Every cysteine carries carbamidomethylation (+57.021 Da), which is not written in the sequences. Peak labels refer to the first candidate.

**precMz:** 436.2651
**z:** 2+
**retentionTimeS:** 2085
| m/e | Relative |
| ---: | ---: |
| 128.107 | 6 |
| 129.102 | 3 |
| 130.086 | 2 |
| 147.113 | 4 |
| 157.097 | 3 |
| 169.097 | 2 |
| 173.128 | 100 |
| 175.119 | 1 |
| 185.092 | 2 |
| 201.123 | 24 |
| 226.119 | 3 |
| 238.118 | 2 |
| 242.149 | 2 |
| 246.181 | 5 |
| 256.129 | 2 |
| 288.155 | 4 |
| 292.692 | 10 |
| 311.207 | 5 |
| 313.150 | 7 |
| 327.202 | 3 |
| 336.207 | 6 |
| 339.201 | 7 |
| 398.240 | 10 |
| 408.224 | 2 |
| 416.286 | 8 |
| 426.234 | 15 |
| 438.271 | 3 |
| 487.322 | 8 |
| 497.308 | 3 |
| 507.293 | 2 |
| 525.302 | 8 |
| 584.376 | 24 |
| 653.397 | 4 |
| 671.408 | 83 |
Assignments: {"147.11": "y1 +K", "246.18": "y2 +V", "416.29": "y4 +GI", "487.32": "y5 +A", "584.38": "y6 +P", "292.69": "y6++", "671.41": "y7 +S", "336.21": "y7++", "201.12": "b2 +SI", "288.16": "b3 +S", "129.10": "y1-H2O", "130.09": "y1-NH3", "653.40": "y7-H2O", "327.20": "y7-H2O++", "173.13": "a2", "157.10": "SP-CO internal", "169.10": "PA internal", "185.09": "SP internal", "226.12": "PAG internal", "238.12": "SPA-H2O internal", "242.15": "AGI internal", "256.13": "SPA internal", "313.15": "SPAG internal", "339.20": "PAGI internal", "438.27": "PAGIV internal"}
Top hit: SISPAGIVK
Probability correct: 0.99
Matched intensity: 86%
Bond coverage: 6 of 8
Protein: Histone deacetylase 11 (HDAC11, Q96DB2)
Precursor neutral mass: 870.516 Da
Residues whose order the peaks leave open: S1-I2, G6-I7

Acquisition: The sample analysed here came from Homo sapiens. Fragmentation = HCD.